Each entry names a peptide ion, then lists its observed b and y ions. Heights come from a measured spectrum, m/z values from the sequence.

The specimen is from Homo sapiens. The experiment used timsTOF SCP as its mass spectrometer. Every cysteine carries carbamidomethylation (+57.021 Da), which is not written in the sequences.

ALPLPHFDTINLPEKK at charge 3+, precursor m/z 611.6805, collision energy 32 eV
275.208, 47 (y(2))
282.181, 28 (b(3))
404.250, 17 (y(3))
501.303, 48 (y(4))
614.387, 44 (y(5))
671.362, 60 (y(11)^2)
719.888, 100 (y(12)^2)
728.430, 35 (y(6))
824.956, 85 (y(14)^2)
881.499, 27 (y(15)^2)
942.562, 33 (y(8))
1057.589, 10 (y(9))
1204.657, 10 (y(10))

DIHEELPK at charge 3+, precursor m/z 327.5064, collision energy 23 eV
244.166, 60 (y(2))
366.177, 92 (b(3))
376.701, 93 (y(6)^2)
486.292, 47 (y(4))
495.220, 45 (b(4))
615.335, 100 (y(5))
624.262, 82 (b(5))
752.394, 41 (y(6))

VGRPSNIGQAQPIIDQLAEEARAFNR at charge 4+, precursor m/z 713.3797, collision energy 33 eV
313.198, 89 (b(3))
362.709, 68 (b(7)^2)
391.219, 65 (b(8)^2)
455.249, 55 (b(9)^2)
490.767, 100 (b(10)^2)
497.283, 33 (b(5))
507.267, 31 (y(4))
554.797, 100 (b(11)^2)
588.810, 45 (y(10)^2)
611.326, 77 (b(6))
652.839, 51 (y(11)^2)
710.352, 69 (y(12)^2)
724.410, 5 (b(7))
766.894, 74 (y(13)^2)
781.432, 46 (b(8))
823.436, 47 (y(14)^2)
871.963, 71 (y(15)^2)
909.490, 91 (b(9))
935.992, 45 (y(16)^2)
971.511, 48 (y(17)^2)
980.527, 29 (b(10))
1108.586, 31 (b(11))

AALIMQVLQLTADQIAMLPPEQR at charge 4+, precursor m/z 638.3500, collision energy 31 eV
369.250, 34 (b(4))
500.290, 40 (b(5))
529.273, 100 (y(4))
626.326, 90 (y(5))
727.417, 23 (b(7))
739.410, 52 (y(6))
840.501, 56 (b(8))
870.450, 83 (y(7))

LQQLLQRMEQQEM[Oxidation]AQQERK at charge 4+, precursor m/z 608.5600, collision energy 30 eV
242.150, 55 (b(2))
303.214, 37 (y(2))
370.208, 28 (b(3))
432.257, 69 (y(3))
440.772, 85 (b(7)^2)
453.727, 100 (y(7)^2)
483.293, 64 (b(4))
560.315, 31 (y(4))
646.307, 67 (y(10)^2)
688.374, 39 (y(5))
710.828, 58 (y(11)^2)
759.411, 34 (y(6))
776.348, 59 (y(12)^2)
906.446, 14 (y(7))
918.428, 31 (y(14)^2)
974.970, 64 (y(15)^2)